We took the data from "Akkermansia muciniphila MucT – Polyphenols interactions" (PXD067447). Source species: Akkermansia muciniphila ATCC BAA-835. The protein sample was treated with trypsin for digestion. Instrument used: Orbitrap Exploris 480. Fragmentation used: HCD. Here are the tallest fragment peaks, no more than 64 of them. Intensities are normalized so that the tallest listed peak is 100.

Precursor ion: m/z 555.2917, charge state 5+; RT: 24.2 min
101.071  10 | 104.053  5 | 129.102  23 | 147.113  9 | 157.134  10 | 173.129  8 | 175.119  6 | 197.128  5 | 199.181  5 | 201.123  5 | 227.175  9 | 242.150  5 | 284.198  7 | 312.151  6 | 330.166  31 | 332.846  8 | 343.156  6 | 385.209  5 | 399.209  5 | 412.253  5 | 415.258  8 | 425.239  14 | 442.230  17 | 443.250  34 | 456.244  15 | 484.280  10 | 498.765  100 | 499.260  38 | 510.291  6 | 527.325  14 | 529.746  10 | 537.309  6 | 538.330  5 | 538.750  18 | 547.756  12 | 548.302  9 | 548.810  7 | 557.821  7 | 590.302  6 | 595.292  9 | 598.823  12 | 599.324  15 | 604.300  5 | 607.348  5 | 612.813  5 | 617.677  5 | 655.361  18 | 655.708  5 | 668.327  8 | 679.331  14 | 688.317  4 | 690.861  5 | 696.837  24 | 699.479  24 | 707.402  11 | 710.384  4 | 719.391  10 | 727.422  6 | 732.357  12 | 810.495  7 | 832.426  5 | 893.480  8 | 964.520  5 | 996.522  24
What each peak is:
| m/z | ion |
|---|---|
| 175.119 | y1 |
| 399.209 | y3 |
| 599.324 | y5 |
| 727.422 | y6 |
| 996.522 | y9 |
| 498.765 | y9^2 |
| 332.846 | y9^3 |
| 548.302 | y10^2 |
| 598.823 | y11^2 |
| 655.361 | y12^2 |
| 719.391 | y14^2 |
| 547.756 | b10^2 |
| 604.300 | b11^2 |
| 668.327 | b12^2 |
| 696.837 | b13^2 |
| 732.357 | b14^2 |
| 538.750 | b10-H2O^2 |
| 595.292 | b11-H2O^2 |
| 688.317 | b13-NH3^2 |
| 173.129 | internal SI-CO |
| 197.128 | internal VP |
| 201.123 | internal SI |
| 242.150 | internal LQ |
| 101.071 | Q immonium |
| 104.053 | M immonium |
Peptide: MNLHSHSISSLQGALTVPGDKSISHR (90%)
Chemical formula: C117H194N38O38S | Calculated monoisotopic mass: 2771.4137 Da | Precursor error: +3.0 ppm | Cleavages seen: 12 of 25 | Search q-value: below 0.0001 | Protein: 3-phosphoshikimate 1-carboxyvinyltransferase (aroA, B2UN97) | Position in protein: 1-26 | Taxon: Akkermansia muciniphila | Order taken from the database: M1-S10, P18-D20, S22-I23, S24-H25